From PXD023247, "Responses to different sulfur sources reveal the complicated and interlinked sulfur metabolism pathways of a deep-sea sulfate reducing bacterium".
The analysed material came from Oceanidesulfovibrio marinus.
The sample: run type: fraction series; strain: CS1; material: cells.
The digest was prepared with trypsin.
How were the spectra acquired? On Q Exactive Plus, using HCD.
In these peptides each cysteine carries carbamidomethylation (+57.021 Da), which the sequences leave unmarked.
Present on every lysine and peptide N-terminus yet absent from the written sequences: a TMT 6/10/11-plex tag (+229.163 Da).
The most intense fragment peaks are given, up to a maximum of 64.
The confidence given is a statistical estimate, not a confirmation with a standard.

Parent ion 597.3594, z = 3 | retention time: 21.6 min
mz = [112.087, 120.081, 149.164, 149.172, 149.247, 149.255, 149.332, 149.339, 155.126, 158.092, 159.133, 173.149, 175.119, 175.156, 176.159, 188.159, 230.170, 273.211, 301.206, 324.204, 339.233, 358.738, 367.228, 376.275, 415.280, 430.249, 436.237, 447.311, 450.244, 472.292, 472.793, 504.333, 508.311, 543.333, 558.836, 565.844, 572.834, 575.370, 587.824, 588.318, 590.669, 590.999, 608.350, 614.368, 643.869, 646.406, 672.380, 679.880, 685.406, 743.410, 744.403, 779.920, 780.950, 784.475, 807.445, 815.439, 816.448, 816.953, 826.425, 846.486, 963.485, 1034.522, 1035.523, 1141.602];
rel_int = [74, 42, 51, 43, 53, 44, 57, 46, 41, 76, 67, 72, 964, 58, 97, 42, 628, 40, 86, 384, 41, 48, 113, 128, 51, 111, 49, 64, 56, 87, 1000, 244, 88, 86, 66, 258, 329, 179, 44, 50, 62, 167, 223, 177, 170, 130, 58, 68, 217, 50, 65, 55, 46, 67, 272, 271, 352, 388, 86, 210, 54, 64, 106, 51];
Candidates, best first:
#1 EKIDAEAAGAK, probability 0.99
PTMs: only the fixed ones; Error: +0.5 ppm; Share of listed intensity explained: 38%; Bonds covered: 9 of 10; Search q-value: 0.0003; Residues the ladder does not order: E1-K2
Assignments: 230.170 intact tag; 358.738 b2^2; 376.275 y1; 415.280 b3^2; 447.311 y2; 472.793 b4^2; 504.333 y3; 508.311 b5^2; 572.834 b6^2; 575.370 y4; 608.350 b7^2; 643.869 b8^2; 646.406 y5; 672.380 b9^2; 846.486 y7
Likely also present: AELAAVNQDKDR [z=3] - 175.119 y1; 430.249 b2; 543.333 b3; 614.368 b4; 685.406 b5; 784.475 b6; 1141.602 b9